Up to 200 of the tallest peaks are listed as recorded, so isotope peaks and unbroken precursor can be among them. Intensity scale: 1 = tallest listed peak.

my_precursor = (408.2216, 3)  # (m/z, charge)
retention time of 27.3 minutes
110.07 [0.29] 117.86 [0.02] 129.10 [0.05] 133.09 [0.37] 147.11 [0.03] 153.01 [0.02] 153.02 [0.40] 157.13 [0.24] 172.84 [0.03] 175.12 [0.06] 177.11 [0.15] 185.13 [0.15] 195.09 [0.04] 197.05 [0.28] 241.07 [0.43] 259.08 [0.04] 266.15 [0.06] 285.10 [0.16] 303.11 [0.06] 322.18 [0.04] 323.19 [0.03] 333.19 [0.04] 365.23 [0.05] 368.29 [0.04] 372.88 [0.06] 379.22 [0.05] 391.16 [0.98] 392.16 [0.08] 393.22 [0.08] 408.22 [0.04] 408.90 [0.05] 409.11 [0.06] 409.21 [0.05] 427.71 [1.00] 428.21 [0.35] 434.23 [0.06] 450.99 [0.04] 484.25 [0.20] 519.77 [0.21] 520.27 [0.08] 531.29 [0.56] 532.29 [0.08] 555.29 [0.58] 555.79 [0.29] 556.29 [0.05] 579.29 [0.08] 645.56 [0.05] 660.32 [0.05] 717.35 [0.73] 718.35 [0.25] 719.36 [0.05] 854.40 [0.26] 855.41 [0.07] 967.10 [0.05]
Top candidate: IAAIHGEPTASR (prob. 0.99)
Mass error: -3.0 ppm | Cleavages seen: 10 of 11 | Protein: Peroxisomal biogenesis factor 39 (PEX39, Q5I0X4) | Location: 42-53 | Protein's organism: Homo sapiens | Order not fixed by the main ion series: A10-S11
Fragment matches: imm. H at 110.07 | a2 at 157.13 | y1 at 175.12 | b2 at 185.13 | int HG at 195.09 | y5(2+) at 266.15 | int AIH at 322.18 | y3 at 333.19 | int AAIH at 393.22 | precursor(3+) at 408.22 | y8(2+) at 427.71 | y8(2+) isotope at 428.21 | y4 at 434.23 | y9(2+) at 484.25 | y10(2+) at 519.77 | y10(2+) isotope at 520.27 | y5 at 531.29 | y5 isotope at 532.29 | y11(2+) at 555.29 | y11(2+) isotope at 555.79 | y11(2+) 2nd isotope at 556.29 | y6 at 660.32 | y7 at 717.35 | y7 isotope at 718.35 | y7 2nd isotope at 719.36 | y8 at 854.40

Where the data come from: Biological source: Homo sapiens. For these spectra the fragmentation method was HCD.